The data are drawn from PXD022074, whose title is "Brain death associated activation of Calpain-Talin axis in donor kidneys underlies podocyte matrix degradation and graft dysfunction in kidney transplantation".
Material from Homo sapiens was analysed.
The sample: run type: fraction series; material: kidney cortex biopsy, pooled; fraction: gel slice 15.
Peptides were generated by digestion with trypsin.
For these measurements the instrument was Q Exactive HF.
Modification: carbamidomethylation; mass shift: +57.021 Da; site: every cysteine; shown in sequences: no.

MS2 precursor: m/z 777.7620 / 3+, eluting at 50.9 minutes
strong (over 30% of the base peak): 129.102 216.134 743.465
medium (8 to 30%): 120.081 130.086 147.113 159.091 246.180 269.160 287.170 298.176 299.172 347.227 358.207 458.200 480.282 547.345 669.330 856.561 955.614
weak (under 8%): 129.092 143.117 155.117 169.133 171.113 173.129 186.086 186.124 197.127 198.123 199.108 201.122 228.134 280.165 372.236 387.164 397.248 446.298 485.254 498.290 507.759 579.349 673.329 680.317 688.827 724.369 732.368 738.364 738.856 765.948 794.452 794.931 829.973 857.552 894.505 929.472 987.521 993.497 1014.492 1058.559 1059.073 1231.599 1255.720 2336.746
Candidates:
* SKAAWEAGKFGNEVIPVTVTVK, probability 0.99
Modified residues: none; Formula: C107H171N27O31; Calculated mass: 2330.2634 Da; Bonds covered: 17 of 21; Neutral mass: 2330.264 Da
Fragment matches: 147.11 is y1; 246.18 is y2; 347.23 is y3; 446.30 is y4; 547.35 is y5; 743.47 is y7; 372.24 is y7(2+); 856.56 is y8; 955.61 is y9; 1255.72 is y12; 765.95 is y14(2+); 794.45 is y15(2+); 829.97 is y16(2+); 894.51 is y17(2+); 987.52 is y18(2+); 1058.56 is y20(2+); 216.13 is b2; 287.17 is b3; 358.21 is b4; 673.33 is b6; 929.47 is b9; 688.83 is b13(2+); 738.36 is b14(2+); 129.10 is y1-H2O; 130.09 is y1-NH3; 198.12 is b2-H2O; 199.11 is b2-NH3; 269.16 is b3-H2O; 680.32 is b13-NH3(2+); 169.13 is PV-CO internal; 173.13 is VT-CO internal; 186.12 is GK internal; 197.13 is PV internal; 201.12 is VT internal; 280.17 is PVT-H2O internal; 298.18 is PVT internal; 387.16 is AWE internal; 458.20 is AAWE internal; 498.29 is PVTVT internal; 120.08 is F immonium; 159.09 is W immonium